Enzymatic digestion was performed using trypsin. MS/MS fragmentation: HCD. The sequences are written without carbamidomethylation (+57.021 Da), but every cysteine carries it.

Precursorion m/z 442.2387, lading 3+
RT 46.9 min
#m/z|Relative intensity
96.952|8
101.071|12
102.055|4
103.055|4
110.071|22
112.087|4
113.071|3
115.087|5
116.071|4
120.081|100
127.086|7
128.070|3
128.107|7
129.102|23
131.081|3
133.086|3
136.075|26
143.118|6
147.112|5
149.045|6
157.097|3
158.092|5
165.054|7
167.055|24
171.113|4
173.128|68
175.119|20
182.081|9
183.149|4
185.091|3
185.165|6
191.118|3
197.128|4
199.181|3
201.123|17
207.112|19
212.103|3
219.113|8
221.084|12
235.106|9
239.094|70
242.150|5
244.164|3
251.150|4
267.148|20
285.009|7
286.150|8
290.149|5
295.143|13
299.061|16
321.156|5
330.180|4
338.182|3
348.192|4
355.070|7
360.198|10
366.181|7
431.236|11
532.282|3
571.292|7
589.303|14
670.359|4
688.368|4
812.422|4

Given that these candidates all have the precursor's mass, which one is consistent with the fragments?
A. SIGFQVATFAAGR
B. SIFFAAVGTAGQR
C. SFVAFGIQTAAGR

Candidate B.

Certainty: secure
Identified fragments: 101.071 immonium Q, 112.087 immonium R-NH3, 120.081 immonium F, 158.092 y1-NH3, 173.128 a2, 175.119 y1, 201.123 b2, 242.150 int(AAV), 286.150 y2-NH3, 290.149 int(FAA), 330.180 b3-H2O, 348.192 b3, 360.198 y3, 366.181 int(FFA), 431.236 y4, 532.282 y5, 571.292 y6-H2O, 589.303 y6, 670.359 y7-H2O, 688.368 y7